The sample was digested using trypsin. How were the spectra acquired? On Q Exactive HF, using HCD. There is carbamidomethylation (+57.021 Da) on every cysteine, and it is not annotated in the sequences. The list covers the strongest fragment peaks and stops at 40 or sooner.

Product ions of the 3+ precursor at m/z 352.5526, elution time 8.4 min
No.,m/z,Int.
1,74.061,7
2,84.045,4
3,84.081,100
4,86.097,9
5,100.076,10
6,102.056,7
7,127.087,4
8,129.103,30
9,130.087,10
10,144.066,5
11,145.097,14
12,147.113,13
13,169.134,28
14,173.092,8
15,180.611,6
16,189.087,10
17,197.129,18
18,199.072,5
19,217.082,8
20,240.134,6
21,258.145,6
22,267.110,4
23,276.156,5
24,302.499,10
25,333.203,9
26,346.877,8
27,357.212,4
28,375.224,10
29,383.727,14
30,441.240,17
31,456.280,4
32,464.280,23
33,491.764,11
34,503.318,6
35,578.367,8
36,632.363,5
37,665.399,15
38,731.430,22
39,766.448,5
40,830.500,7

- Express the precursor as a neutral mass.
  Neutral mass = 3 × (m/z − 1.00728) = 1054.636 Da.

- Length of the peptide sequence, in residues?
  9 residues.

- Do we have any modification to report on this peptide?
  No, none.

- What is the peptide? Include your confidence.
  KPVVEKVEK [high, 99%]

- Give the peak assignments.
  74.061 (y1++); 84.045 (imm. E-H2O); 84.081 (imm. K-NH3); 102.056 (imm. E); 129.103 (y1-H2O); 130.087 (y1-NH3); 147.113 (y1); 258.145 (y2-H2O); 276.156 (y2); 346.877 (precursor-NH3+++); 357.212 (y3-H2O); 375.224 (y3); 456.280 (int. VVEK); 464.280 (y8++); 503.318 (y4); 632.363 (y5); 731.430 (y6); 830.500 (y7)

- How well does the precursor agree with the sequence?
  The calculated value is m/z 352.5535, and the resulting error is -2.5 ppm.

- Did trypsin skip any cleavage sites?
  1 missed: after K6.

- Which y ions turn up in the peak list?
  y1, y2, y3, y4, y5, y6, y7 and y8.

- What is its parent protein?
  Titin (Ttn, A2ASS6), residues 10069 to 10077.